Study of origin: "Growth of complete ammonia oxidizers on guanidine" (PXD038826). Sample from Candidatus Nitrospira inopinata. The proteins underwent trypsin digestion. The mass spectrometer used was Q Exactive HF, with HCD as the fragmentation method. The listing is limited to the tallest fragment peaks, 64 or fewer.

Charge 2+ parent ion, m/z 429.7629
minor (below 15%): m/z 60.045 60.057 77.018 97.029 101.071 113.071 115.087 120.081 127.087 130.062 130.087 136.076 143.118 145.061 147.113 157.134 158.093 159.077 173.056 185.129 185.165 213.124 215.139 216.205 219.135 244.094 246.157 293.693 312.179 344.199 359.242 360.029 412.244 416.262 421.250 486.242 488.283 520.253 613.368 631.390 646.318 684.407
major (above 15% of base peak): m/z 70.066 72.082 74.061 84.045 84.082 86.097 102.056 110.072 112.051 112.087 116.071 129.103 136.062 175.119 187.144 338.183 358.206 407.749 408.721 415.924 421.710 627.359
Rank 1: no confident match
Precursor neutral mass: 857.511 Da